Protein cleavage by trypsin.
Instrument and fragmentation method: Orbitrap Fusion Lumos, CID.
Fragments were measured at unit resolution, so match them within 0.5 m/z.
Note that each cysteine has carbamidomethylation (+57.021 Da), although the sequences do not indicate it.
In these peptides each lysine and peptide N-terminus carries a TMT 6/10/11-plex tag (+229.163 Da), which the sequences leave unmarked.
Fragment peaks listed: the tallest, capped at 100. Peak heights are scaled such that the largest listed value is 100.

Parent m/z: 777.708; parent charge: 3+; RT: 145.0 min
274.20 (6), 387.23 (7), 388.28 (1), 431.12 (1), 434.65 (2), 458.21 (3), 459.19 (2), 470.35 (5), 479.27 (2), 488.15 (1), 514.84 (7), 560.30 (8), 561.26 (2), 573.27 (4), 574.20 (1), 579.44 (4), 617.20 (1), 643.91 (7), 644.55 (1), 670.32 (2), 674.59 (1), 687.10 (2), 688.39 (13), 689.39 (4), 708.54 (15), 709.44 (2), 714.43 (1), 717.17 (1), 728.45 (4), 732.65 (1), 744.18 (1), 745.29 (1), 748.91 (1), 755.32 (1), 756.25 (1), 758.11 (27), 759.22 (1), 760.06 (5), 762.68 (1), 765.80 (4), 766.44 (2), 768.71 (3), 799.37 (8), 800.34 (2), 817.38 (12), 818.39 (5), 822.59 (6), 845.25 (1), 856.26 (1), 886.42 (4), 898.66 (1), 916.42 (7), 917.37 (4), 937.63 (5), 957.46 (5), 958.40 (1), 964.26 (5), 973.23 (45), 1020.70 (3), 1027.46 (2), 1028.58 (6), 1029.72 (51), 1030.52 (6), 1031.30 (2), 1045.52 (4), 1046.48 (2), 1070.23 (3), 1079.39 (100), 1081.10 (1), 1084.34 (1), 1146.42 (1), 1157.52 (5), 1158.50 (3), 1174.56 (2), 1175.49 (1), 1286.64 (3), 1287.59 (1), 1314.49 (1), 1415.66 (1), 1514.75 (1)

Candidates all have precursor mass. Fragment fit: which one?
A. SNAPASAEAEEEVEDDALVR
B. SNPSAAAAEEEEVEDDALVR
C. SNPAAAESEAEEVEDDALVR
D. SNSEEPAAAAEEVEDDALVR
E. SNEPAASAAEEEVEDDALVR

Choice E (SNEPAASAAEEEVEDDALVR).

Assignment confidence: confident, 99%
Fragment annotation: y2 = 274.20, y3 = 387.23, y4 = 458.21, y5 = 573.27, y6 = 688.39, y7 = 817.38, y8 = 916.42, y9 = 1045.52, y10 = 1174.56, b3 = 560.30, b5 = 728.45, b6 = 799.37, b8 = 957.46, b9 = 1028.58, b10 = 1157.52, b11 = 1286.64, b12 = 1415.66, b12++ = 708.54, b14++ = 822.59, b16++ = 937.63, b17++ = 973.23, b18++ = 1029.72, b19++ = 1079.39, b13++ or y14-H2O++ = 758.11, y3 iso1 = 388.28, b3 iso1 = 561.26, y5 iso1 = 574.20, y6 iso1 = 689.39, y7 iso1 = 818.39, y8 iso1 = 917.37, b8 iso1 = 958.40, y9 iso1 = 1046.48, b10 iso1 = 1158.50, y10 iso1 = 1175.49, b11 iso1 = 1287.59